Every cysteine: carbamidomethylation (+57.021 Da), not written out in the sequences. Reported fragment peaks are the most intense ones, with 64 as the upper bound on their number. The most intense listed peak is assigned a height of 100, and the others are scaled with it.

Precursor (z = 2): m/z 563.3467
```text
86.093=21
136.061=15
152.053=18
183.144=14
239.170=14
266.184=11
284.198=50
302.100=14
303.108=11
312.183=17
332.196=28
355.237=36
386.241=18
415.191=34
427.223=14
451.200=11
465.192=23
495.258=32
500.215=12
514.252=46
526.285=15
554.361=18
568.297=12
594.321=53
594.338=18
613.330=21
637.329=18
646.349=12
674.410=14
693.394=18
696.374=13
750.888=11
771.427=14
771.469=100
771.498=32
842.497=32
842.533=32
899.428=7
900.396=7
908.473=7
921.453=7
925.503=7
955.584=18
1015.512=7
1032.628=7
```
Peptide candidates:
1) GLLAPITDVVK, 90%
Calculated mass: 1124.6805 Da | Share of listed intensity explained: 31% | Backbone bonds with an ion: 4 of 10 | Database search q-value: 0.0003 | From protein: Peptidase E (pepE, P0A7C7) | Taxon: Escherichia coli | Precursor neutral mass: 1124.679 Da | Order taken from the database: G1-L2, I6-K11
Peak identities: y7 at 771.469, b3 at 284.198, b4 at 355.237, y8 at 842.497, y7^2 at 386.241, y9 at 955.584, y6 at 674.410, int PITD at 427.223, b3-H2O at 266.184

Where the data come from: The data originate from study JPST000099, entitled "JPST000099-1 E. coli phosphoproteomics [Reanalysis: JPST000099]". The analysed material came from Escherichia coli. Recorded for this sample: extract: phosphopeptide enrichment. Protease for the digest: trypsin. Instrument for these spectra: TripleTOF 5600.